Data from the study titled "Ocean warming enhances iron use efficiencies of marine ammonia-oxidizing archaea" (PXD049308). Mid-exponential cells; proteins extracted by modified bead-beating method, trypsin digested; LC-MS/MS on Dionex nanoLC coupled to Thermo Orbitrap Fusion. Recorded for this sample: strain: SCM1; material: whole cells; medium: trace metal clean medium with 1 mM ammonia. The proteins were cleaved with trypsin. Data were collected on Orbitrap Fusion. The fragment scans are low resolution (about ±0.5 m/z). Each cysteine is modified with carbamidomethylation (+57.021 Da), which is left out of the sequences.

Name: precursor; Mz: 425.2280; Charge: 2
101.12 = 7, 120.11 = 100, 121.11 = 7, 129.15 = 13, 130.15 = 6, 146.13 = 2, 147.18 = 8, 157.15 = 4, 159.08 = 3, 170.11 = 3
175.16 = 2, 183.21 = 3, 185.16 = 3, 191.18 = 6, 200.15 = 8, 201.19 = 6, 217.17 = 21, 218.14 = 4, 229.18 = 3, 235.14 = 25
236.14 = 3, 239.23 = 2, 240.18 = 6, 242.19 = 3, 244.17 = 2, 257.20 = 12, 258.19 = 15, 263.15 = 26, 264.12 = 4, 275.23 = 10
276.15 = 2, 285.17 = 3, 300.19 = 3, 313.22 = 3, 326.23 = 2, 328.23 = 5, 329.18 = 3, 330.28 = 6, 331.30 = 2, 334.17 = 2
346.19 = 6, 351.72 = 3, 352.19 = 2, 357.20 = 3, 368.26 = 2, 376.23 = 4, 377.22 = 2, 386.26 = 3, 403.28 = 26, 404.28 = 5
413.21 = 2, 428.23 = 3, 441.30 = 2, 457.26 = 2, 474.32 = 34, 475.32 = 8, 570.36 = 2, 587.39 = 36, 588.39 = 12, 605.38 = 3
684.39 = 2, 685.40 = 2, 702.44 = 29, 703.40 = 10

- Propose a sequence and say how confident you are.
  FDLAGAQK [0.99]

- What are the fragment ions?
  587.39 -> y6; 474.32 -> y5; 702.44 -> y7; 263.15 -> b2; 403.28 -> y4; 235.14 -> a2; 258.19 -> y2-NH3; 129.15 -> y1-H2O; 257.20 -> y2-H2O; 588.39 -> y6 13C; 703.40 -> b7; 275.23 -> y2; 475.32 -> y5 13C; 147.18 -> y1; 346.19 -> y3; 328.23 -> y3-H2O; 404.28 -> y4 13C; 376.23 -> b3; 386.26 -> y4-NH3; 457.26 -> y5-NH3; 684.39 -> y7-H2O

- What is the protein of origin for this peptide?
  Aminotransferase class-III (Nmar_0148, A9A1S7), residues 240 to 247.